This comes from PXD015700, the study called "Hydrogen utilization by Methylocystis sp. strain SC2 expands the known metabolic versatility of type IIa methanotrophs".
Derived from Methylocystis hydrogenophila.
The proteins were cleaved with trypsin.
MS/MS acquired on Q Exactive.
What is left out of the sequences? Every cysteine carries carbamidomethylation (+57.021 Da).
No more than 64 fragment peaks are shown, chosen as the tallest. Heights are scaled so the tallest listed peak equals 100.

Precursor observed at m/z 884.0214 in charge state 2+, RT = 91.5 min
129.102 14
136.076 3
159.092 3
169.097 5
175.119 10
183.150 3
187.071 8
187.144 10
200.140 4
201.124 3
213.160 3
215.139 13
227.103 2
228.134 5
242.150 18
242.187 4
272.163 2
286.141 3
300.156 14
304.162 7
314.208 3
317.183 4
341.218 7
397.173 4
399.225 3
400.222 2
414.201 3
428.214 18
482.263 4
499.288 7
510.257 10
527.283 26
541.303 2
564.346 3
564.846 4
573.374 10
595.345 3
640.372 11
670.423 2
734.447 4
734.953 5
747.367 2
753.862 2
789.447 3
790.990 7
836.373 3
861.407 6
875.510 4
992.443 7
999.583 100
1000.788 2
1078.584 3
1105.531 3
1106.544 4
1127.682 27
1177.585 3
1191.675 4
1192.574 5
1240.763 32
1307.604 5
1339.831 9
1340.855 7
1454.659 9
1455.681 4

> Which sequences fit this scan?
GEIQVLKPLTDTILAR, 0.99

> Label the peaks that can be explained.
- 175.119: y1
- 187.071: b2
- 187.144: LT-CO internal
- 200.140: QV-CO internal
- 213.160: VL internal
- 215.139: LT internal
- 228.134: QV internal
- 242.150: IQ internal
- 242.187: LK internal
- 272.163: a3
- 300.156: b3
- 341.218: IQV internal
- 400.222: a4
- 428.214: b4
- 499.288: a5
- 510.257: b5-NH3
- 527.283: b5
- 564.346: y10 2+
- 564.846: y10 2+ iso1
- 573.374: y5
- 640.372: b6
- 670.423: y12 2+
- 734.447: y13 2+
- 734.953: y13 2+ iso1
- 789.447: y7
- 790.990: y14 2+
- 875.510: precursor-NH3 2+
- 999.583: y9
- 1127.682: y10
- 1240.763: y11
- 1339.831: y12

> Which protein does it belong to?
Xanthine-guanine phosphoribosyltransferase (gpt, A0A3G8M0B4, Methylocystis rosea), residues 73 to 88.

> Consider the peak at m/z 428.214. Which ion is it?
m/z 428.214 represents b4, namely the first 4 residues (GEIQ), charge 1+.

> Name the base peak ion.
The signal at m/z 999.583 corresponds to y9, namely the last 9 residues (PLTDTILAR), charge 1+.

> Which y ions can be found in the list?
y1, y5, y7, y9, y10, y11, y12, y13 and y14.